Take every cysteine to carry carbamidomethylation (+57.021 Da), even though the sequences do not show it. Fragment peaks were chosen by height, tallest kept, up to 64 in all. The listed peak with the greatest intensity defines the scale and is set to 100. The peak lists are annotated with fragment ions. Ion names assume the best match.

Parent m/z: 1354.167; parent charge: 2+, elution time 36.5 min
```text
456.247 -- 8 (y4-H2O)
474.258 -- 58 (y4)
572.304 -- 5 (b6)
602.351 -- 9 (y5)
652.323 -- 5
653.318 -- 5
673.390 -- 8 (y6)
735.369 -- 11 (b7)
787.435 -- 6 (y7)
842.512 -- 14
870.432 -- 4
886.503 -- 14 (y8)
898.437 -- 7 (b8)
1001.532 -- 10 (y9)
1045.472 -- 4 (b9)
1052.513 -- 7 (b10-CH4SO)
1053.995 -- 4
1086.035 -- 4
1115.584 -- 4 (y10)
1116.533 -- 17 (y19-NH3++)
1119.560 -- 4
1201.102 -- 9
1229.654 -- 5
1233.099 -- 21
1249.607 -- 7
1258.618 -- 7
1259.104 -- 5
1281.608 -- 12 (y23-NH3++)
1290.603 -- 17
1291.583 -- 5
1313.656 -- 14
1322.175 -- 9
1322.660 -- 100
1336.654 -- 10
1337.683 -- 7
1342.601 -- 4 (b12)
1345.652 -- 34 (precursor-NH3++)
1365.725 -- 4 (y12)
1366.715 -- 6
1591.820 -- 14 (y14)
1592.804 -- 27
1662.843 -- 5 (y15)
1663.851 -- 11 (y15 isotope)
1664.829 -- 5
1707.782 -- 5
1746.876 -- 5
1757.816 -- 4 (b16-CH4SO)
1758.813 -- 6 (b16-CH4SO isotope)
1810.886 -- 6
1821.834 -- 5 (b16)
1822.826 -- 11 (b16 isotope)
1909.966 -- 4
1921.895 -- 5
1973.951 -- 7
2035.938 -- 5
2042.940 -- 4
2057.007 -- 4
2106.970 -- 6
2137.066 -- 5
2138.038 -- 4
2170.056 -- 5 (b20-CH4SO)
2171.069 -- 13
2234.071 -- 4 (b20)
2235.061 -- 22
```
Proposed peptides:
#1 KN[Deamidated]GGTLYYM[Oxidation]APEHLNDVNAKPTEK (50%)
Observed mass: 2706.319 Da

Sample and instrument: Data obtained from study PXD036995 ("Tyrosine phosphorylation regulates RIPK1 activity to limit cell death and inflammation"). Organism: Homo sapiens. Conditions of this sample: strain: HEK293T; material: cells; genotype: overexpression of Flag-tagged human RIPK1; treatment: anti-Flag pull-down of Flag-RIPK1; extract: anti-Flag immunoprecipitate, in-gel tryptic digest. The digestion used trypsin. Spectra were recorded on Orbitrap Fusion using HCD fragmentation.